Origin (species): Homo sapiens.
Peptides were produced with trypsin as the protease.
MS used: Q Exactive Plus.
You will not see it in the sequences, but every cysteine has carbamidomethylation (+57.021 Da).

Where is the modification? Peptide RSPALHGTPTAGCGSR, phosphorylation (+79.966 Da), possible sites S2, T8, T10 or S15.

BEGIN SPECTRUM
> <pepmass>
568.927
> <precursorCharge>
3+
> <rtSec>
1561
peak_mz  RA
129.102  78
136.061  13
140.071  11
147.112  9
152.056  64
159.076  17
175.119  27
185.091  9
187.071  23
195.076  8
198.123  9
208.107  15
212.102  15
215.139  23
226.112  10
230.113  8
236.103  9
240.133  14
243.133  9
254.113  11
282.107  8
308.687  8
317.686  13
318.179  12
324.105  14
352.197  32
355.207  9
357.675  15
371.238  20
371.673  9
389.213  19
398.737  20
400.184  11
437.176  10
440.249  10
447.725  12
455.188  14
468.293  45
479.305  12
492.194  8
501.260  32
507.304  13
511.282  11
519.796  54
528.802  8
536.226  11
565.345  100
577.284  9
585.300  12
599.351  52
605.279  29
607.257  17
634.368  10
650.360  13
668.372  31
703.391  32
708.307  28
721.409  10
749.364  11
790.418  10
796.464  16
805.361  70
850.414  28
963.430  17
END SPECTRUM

The modification is located at S2, i.e. RS[Phospho]PALHGTPTAGCGSR. S2, not T8, is consistent with b2 at 324.105, b7++ at 400.184 and y10 at 963.430. Placement on S2 fits y7 at 708.307, y8 at 805.361 and y10 at 963.430; placement on T10 does not. Supporting ion data: b5 at 605.279, y7 at 708.307 and y8 at 805.361. Fit: S2, not S15.

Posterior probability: 0.99
Marked peaks: y1 at 175.12, y5 at 536.23, y6 at 607.26, y7 at 708.31, y8 at 805.36, y10 at 963.43, b2 at 324.11, b4 at 492.19, b5 at 605.28, b6++ at 371.67, b7++ at 400.18, b5-H3PO4 at 507.30, a5 at 577.28